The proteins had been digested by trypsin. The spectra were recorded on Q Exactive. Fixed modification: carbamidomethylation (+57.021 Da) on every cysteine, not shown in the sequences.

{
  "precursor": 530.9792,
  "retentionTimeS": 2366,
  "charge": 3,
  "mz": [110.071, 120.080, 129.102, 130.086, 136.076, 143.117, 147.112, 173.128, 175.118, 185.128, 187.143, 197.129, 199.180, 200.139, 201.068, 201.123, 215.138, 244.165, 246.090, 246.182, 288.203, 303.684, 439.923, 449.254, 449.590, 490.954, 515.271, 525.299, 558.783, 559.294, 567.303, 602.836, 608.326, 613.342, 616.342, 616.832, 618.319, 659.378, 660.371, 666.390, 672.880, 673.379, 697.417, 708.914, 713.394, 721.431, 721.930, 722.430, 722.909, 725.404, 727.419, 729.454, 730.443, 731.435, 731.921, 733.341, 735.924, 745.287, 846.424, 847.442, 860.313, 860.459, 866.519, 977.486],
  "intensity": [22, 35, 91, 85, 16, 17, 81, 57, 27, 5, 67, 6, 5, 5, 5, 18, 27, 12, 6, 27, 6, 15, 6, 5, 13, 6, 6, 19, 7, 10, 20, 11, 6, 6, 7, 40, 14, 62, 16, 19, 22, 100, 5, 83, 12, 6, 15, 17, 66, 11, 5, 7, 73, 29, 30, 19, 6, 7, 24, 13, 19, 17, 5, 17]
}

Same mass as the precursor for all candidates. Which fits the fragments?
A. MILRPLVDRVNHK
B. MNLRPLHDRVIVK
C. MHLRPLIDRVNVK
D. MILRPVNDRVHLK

MNLRPLHDRVIVK, candidate B. Ion types: b and y; matched: 3 for A, 13 for B, 5 for C and 3 for D.

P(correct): 99%
Matched peaks: 673.379 b11 2+, 129.102 y1-H2O, 130.086 y1-NH3, 147.112 y1, 730.443 y12 2+, 722.909 b12 2+, 616.832 b10 2+, 246.182 y2, 110.071 imm(H), 567.303 b9 2+, 525.299 p-NH3 3+, 722.430 y12-NH3 2+ M+1, 977.486 b8, 721.930 y12-NH3 2+, 725.404 b6, 729.454 y6, 558.783 b9-NH3 2+, 721.431 y12-H2O 2+, 515.271 b4, 246.090 b2, 608.326 b10-NH3 2+, 866.519 y7, 697.417 a6